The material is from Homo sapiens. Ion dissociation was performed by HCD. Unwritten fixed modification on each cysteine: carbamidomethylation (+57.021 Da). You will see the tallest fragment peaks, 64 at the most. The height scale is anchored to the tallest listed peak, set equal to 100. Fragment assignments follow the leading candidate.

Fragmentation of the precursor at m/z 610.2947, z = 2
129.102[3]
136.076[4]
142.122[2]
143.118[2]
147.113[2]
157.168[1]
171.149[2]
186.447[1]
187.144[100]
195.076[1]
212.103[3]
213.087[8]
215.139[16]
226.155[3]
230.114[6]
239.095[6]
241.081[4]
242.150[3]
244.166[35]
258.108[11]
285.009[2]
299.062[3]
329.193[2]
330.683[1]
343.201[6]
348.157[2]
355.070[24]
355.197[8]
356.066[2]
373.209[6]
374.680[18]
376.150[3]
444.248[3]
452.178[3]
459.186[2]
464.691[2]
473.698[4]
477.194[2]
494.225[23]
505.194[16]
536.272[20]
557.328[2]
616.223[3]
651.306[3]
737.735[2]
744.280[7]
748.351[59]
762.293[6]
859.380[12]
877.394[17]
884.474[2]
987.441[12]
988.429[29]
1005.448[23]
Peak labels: 187.144 a2, 748.351 y6, 244.166 y2, 988.429 y8-NH3, 494.225 y8-H2O(2+), 1005.448 y8, 536.272 y4, 374.680 y6(2+), 877.394 y7, 215.139 b2, 505.194 EPDY internal, 987.441 y8-H2O, 859.380 y7-H2O, 258.108 QE internal, 213.087 PD internal, 355.197 y3-H2O, 373.209 y3, 230.114 QE-CO internal, 343.201 b3, 136.076 Y immonium, 376.150 PDY internal, 129.102 y1-H2O, 226.155 y2-H2O, 651.306 y5, 242.150 IQ internal, 147.113 y1
What it could be:
  TIQEPDYEPK - high, 99%
Modifications: none | Molecular formula: C54H82N12O20 | Error: -1.6 ppm | Matched intensity: 82% | Organism: Homo sapiens | Observed mass: 1218.575 Da | Order not fixed by the main ion series: T1-I2